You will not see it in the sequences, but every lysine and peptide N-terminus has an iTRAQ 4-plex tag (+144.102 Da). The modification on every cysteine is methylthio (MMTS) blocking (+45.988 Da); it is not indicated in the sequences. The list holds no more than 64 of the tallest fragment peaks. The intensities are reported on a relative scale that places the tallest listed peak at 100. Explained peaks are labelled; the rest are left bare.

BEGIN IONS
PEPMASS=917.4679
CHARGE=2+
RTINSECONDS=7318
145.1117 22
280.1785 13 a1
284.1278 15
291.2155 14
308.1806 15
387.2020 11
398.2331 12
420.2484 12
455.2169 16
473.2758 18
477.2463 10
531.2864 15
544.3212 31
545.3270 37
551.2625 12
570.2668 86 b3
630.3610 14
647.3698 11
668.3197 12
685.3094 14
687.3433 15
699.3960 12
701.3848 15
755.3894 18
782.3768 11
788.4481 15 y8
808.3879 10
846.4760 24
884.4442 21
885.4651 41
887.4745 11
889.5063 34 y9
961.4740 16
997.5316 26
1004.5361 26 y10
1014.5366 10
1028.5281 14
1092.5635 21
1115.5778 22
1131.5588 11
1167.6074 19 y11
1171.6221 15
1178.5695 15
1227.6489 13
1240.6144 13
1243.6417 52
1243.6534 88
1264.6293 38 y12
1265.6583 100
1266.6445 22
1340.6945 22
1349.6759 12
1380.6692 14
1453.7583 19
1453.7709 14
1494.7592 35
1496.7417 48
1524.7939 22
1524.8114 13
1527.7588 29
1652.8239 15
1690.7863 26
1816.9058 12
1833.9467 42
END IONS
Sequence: YFDPYDTASLAGTLR (prob. 90%)
Formula: C81[13C]3H124N19[15N]O26
Error: +7.9 ppm
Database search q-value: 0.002
Order not shown by the fragments: Y1-D3, A8-R15

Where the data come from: The sample analysed here came from Acidithiobacillus ferrooxidans ATCC 53993. Cells washed, sonicated; proteins precipitated, reduced (TCEP), alkylated (MMTS), trypsin-digested, iTRAQ 4-plex labelled (114 control, 115 adapted 100 mM CdSO4, 116 75 mM CdSO4 shock), pooled; nanoLC C18 250 min gradient, TripleTOF 5600 IDA. Experimental condition: strain: ATCC 53993; material: cells; itraq mix: control (114), adapted to 100 mM CdSO4 (115), 60 min shock in 75 mM CdSO4 (116). The proteins were cleaved with trypsin. The mass spectrometer was TripleTOF 5600.